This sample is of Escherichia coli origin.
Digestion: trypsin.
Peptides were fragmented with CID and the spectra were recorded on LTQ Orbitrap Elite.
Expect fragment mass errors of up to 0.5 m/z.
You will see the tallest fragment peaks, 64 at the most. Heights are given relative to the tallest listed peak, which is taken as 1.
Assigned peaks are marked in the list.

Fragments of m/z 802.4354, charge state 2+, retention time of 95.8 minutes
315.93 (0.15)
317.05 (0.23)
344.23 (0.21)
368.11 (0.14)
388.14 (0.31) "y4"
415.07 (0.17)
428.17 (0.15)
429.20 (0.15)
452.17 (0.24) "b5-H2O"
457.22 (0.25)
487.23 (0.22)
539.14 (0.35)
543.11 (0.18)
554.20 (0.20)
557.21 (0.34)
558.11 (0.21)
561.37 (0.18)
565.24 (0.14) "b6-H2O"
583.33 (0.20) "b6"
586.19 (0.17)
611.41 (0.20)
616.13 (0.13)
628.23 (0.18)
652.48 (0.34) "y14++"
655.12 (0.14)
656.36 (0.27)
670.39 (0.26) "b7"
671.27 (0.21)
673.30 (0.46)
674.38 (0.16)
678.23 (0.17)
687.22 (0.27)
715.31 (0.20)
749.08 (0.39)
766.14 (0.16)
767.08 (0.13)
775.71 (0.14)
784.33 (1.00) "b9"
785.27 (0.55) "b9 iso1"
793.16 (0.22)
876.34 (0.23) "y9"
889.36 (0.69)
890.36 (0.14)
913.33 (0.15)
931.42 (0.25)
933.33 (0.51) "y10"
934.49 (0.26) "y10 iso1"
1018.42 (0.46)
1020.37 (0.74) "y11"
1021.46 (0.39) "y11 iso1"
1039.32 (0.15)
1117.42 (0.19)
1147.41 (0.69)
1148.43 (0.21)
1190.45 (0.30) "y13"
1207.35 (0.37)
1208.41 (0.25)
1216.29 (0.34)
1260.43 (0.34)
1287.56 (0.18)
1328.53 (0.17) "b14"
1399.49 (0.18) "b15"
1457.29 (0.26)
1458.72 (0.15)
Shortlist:
1. SLVLGISGGQDSTLAGK as its M+1 isotope | 45%